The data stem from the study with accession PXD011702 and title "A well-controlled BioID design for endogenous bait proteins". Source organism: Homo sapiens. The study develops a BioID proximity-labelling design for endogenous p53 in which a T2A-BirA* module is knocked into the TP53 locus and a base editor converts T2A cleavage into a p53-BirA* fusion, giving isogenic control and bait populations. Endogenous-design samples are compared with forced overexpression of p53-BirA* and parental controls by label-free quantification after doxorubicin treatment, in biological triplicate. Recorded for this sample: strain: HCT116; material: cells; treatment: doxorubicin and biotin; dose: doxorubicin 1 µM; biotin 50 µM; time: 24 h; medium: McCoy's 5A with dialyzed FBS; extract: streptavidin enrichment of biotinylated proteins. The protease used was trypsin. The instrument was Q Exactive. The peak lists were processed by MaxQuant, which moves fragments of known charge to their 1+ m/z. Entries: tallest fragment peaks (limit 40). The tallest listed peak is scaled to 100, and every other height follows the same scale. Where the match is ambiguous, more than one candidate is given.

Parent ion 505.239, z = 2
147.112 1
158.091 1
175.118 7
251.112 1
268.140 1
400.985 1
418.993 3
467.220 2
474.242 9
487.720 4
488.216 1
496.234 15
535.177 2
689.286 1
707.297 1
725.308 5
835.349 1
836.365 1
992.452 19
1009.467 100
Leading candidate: QREEYER
Match probability: 0.95
Mods: none | Calculated mass: 1008.4625 Da | Explained intensity: 75% | Bond coverage: 3 of 6 | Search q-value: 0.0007 | From protein: Nucleoprotein TPR (TPR, P12270) | Protein positions: 440-446 | Species: Homo sapiens
Peak labels:
y(1)-NH3	158.091
y(1)	175.118
b(2)-NH3	268.140
y(3)	467.220
prec-H2O++	496.234
b(5)-NH3	689.286
y(5)-H2O	707.297
y(5)	725.308
b(6)	835.349
prec	1009.467